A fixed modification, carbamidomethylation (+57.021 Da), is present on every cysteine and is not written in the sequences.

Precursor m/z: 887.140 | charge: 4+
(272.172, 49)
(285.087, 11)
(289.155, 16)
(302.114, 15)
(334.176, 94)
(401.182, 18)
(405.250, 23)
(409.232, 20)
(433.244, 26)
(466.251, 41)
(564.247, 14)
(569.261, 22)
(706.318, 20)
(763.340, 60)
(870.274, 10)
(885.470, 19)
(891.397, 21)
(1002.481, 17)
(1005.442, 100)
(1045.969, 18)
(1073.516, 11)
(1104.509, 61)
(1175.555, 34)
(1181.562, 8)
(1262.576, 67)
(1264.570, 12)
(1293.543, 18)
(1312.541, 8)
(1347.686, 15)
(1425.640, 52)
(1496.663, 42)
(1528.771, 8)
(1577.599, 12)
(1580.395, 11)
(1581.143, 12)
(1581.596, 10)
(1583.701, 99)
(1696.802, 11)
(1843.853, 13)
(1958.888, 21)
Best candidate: GIYVWDVEGNCYMDFLSAYSAVNQGHCHPR (confident, 99%)
Mods: only the fixed ones
Calculated monoisotopic mass: 3544.5387 Da
Intensity explained: 79%
Bond coverage: 19 of 29
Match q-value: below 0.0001
Neutral mass: 3544.531 Da
Stretches of unproven order: G1-Y3, W5-C11, Y12-M13, P29-R30
Peak assignments:
272.172  y2
302.114  internal WD
334.176  b3
401.182  internal VWD
405.250  a4
409.232  y3
433.244  b4
564.247  internal YVWD
569.261  y4
706.318  y5
763.340  y6
891.397  y7
1005.442  y8
1104.509  y9
1175.555  y10
1262.576  y11
1293.543  b11
1425.640  y12
1496.663  y13
1583.701  y14
1696.802  y15
1843.853  y16
1958.888  y17

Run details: The sample analysed here came from Schistosoma mansoni. Proteins were proteolysed with trypsin.